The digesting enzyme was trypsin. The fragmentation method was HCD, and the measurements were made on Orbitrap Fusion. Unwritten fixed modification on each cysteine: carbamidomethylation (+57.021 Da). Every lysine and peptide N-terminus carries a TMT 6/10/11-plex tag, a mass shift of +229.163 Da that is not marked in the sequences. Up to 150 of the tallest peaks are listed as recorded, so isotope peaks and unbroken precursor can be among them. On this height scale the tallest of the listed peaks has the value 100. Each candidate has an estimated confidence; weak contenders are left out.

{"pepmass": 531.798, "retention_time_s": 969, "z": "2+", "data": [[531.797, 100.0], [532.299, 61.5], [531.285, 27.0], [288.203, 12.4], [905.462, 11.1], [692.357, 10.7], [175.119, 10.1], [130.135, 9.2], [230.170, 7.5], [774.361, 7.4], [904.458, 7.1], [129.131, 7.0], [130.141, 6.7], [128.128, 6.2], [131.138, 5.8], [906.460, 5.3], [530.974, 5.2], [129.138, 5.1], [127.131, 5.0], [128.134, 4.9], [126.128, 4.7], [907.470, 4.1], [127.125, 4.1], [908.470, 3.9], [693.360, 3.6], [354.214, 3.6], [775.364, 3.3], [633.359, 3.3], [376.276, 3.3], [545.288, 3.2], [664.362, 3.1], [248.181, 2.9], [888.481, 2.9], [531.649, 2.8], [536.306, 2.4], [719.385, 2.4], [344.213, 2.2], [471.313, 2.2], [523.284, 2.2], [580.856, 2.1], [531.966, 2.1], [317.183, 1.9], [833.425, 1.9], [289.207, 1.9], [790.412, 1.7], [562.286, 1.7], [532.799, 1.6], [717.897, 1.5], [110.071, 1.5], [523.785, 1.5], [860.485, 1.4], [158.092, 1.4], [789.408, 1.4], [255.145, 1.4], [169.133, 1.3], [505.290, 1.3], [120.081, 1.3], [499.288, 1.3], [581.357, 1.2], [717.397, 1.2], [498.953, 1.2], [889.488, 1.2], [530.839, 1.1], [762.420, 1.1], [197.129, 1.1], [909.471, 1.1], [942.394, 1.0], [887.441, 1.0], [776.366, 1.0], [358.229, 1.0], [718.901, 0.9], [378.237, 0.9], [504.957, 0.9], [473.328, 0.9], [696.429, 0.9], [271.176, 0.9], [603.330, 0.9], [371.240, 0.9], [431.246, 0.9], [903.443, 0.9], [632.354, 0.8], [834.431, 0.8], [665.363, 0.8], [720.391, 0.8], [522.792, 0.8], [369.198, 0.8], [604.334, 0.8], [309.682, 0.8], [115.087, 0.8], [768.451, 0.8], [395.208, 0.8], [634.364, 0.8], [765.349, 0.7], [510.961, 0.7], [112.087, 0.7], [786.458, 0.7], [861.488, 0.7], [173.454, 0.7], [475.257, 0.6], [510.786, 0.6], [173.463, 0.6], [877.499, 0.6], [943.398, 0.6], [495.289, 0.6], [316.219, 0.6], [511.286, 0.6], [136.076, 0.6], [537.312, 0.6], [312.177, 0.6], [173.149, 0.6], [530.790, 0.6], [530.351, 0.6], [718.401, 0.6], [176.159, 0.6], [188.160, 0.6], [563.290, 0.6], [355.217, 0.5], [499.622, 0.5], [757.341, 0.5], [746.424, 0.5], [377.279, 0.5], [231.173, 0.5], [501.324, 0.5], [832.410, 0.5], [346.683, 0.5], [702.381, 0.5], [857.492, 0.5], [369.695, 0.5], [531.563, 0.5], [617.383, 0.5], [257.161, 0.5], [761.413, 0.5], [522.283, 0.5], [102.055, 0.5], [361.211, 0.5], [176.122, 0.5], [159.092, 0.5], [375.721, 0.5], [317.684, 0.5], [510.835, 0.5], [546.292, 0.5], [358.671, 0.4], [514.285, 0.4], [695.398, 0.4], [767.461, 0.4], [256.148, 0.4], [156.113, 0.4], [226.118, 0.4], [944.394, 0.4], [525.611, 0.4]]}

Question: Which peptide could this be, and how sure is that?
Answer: NSGGFPVR
Conf.: 0.98

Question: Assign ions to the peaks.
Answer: 112.09 is imm. R-NH3; 120.08 is imm. F; 126.13 is reporter; 127.13 is reporter; 127.13 is reporter; 128.13 is reporter; 128.13 is reporter; 129.13 is reporter; 129.14 is reporter; 130.14 is reporter; 130.14 is reporter; 131.14 is reporter; 158.09 is y1-NH3; 175.12 is y1; 176.12 is y1 isotope; 230.17 is cleaved tag; 231.17 is cleaved tag isotope; 257.16 is y2-NH3; 316.22 is a1; 344.21 is b1; 354.21 is y3-NH3; 355.22 is y3-NH3 isotope; 371.24 is y3; 431.25 is b2; 522.79 is parent-H2O++; 523.28 is parent-NH3++; 523.79 is parent-NH3++ isotope; 531.80 is parent++; 532.30 is parent++ isotope; 532.80 is parent++ 2nd isotope; 545.29 is b4; 546.29 is b4 isotope; 632.35 is y6; 664.36 is a5; 665.36 is a5 isotope; 692.36 is b5; 693.36 is b5 isotope; 719.39 is y7; 720.39 is y7 isotope; 761.41 is a6; 789.41 is b6; 860.49 is a7; 861.49 is a7 isotope; 888.48 is b7; 889.49 is b7 isotope

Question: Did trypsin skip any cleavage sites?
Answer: No missed sites.

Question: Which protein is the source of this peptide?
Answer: Elongator complex protein 1 (ELP1, O95163), residues 595 to 602.

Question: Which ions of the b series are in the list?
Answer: b1, b2, b4, b5, b6 and b7.